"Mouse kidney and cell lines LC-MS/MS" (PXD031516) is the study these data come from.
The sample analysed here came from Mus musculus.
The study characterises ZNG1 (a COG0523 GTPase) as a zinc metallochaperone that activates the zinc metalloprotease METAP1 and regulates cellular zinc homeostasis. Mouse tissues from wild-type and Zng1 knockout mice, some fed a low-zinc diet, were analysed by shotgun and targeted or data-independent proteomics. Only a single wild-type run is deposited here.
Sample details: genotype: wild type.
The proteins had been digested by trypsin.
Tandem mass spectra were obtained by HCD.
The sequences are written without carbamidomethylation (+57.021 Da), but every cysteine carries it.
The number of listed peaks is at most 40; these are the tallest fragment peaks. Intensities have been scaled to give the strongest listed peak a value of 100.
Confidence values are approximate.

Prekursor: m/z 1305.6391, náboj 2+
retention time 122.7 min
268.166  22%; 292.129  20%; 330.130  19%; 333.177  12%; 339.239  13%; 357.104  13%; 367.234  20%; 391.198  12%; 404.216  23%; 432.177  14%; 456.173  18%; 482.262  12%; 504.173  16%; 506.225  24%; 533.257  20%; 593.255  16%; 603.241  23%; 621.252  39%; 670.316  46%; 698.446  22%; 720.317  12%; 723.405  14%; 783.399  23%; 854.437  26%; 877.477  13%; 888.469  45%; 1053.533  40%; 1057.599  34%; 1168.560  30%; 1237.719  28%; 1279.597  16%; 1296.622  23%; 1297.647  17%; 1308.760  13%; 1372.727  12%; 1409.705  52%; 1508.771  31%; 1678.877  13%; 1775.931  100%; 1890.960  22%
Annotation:
  333.177 y3 +GEK
  404.216 y4 +A
  533.257 y5 +E
  670.316 y6 +H
  783.399 y7 +L
  854.437 y8 +A
  1053.533 y10 +AQ
  1168.560 y11 +D
  1296.622 y12 +Q
  1409.705 y13 +L
  1508.771 y14 +V
  1678.877 y16 +GL
  1775.931 y17 +P
  888.469 y17^2+
  1890.960 y18 +D
  330.130 b3 +DDV
  621.252 b6 +SGF
  720.317 b7 +V
  1279.597 y12-17
  456.173 b5-18
  603.241 b6-18
  593.255 a6
  268.166 internal PGL
  292.129 internal SGF
  367.234 internal PGLV
  391.198 internal VSGF
Rank 1: DDVSGFVDPGLVLQDAQALHEAGEK (99%)
Elemental formula: C113H176N30O41
Monoisotopic mass: 2609.2609 Da
Matched intensity: 75%
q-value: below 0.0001